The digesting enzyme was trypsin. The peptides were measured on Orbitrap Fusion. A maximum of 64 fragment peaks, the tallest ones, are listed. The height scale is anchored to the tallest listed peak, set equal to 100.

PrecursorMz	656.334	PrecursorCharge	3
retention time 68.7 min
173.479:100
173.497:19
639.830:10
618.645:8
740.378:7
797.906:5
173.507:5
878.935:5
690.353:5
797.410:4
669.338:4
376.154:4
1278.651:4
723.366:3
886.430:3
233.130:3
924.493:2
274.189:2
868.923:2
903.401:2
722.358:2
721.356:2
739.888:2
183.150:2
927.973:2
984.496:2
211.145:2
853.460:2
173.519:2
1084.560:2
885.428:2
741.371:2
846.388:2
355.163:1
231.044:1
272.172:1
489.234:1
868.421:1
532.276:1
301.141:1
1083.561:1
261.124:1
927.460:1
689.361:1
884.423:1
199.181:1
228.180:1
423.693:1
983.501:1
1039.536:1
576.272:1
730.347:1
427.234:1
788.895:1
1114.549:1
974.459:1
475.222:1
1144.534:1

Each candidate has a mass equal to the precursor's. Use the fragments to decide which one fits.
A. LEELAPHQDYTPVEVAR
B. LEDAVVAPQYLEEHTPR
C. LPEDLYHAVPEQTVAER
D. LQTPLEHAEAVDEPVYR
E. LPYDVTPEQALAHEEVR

Answer: E (LPYDVTPEQALAHEEVR). The counts of b and y ions that match are 1 for A, 3 for B, 4 for C, 1 for D and 18 for E.

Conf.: 99%
Peak annotations: {"a2": 183.150, "b2": 211.145, "y2": 274.189, "int. PEQ": 355.163, "int. PYD": 376.154, "y7(2+)": 427.234, "int. PYDV": 475.222, "b4": 489.234, "y4": 532.276, "int. PYDVT": 576.272, "y16(3+)": 618.645, "y11(2+)": 639.830, "y5": 669.338, "b6": 689.361, "y12(2+)": 690.353, "y6-H2O": 722.358, "y13(2+)": 739.888, "y6": 740.378, "y14-NH3(2+)": 788.895, "y14(2+)": 797.410, "y14(2+) isotope": 797.906, "y7": 853.460, "y15(2+)": 878.935, "y8": 924.493, "y16(2+)": 927.460, "b10": 1114.549, "y11": 1278.651}